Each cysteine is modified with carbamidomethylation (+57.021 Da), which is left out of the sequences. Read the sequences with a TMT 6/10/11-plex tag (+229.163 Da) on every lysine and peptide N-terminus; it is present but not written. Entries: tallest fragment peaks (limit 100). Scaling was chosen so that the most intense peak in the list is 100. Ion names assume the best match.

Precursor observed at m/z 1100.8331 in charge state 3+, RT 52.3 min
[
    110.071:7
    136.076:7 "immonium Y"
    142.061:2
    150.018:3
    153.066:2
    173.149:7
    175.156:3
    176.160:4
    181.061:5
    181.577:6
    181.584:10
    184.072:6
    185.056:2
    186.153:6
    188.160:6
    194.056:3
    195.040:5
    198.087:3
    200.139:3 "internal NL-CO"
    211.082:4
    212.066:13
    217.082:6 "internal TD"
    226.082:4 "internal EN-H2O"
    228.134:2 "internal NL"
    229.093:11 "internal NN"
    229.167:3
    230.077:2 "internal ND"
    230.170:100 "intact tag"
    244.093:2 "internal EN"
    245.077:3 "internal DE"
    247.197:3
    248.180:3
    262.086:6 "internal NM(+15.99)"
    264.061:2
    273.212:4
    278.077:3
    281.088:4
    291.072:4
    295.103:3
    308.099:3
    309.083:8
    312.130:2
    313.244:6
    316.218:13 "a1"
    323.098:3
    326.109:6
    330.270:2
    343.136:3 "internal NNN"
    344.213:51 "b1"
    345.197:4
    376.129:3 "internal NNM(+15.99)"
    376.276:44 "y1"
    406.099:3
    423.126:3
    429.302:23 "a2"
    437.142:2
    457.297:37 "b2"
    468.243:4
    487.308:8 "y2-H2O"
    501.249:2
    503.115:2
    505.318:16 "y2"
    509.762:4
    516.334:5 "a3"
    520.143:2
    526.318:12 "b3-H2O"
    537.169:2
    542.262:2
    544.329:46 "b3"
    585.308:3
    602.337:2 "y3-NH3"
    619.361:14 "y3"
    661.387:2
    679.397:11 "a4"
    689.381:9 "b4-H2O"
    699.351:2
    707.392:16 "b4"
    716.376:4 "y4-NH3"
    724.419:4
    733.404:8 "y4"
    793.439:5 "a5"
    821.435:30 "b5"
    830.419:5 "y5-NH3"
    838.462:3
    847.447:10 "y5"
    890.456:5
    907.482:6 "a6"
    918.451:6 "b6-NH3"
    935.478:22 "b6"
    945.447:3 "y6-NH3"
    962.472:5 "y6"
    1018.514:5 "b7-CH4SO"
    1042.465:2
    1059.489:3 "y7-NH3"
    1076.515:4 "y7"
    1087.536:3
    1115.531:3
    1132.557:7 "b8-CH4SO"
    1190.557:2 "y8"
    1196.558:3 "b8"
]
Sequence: NISYNNM(+15.99)NLTDENNNNNNDNNNEK, 0.99
PTMs: oxidation on M7
Formula: C125[13C]8H208N40[15N]2O54S
Monoisotopic mass: 3299.4751 Da
Precursor error: +0.7 ppm
Share of listed intensity explained: 73%
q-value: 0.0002
Precursor neutral mass: 3299.477 Da

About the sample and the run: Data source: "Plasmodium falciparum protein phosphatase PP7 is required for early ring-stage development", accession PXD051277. Sample from Plasmodium falciparum 3D7. Proteins were proteolysed with trypsin. Measured on Orbitrap Eclipse (HCD).